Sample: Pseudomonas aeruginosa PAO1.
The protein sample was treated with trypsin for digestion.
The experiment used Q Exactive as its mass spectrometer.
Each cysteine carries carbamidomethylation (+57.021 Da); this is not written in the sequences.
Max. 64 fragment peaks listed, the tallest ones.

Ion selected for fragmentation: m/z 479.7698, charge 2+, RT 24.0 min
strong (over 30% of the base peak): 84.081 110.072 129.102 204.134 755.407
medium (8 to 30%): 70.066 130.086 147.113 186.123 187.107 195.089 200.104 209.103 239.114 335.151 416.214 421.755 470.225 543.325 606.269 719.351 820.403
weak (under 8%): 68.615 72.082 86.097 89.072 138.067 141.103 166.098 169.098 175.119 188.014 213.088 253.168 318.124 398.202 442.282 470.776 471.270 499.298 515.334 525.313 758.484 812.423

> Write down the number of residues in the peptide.
Length: 9 residues.

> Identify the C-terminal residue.
Lysine, written K.

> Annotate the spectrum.
147.113 -> y1 +K, 204.134 -> y2 +G, 416.214 -> y4 +PD, 442.282 -> b4, 543.325 -> b5 +T, 755.407 -> b7 +PD, 812.423 -> b8 +G, 129.102 -> y1-18, 130.086 -> y1-17, 186.123 -> y2-18, 187.107 -> y2-17, 398.202 -> y4-18, 253.168 -> b2-17, 525.313 -> b5-18, 515.334 -> a5, 213.088 -> PD internal, 70.066 -> imm. P, 84.081 -> imm. K-17, 86.097 -> imm. L/I

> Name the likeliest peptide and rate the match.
{"LRATTPDGK": "99%"}

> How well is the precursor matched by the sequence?
Calc. m/z 479.7694, error +0.7 ppm.

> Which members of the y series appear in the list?
y1, y2 and y4.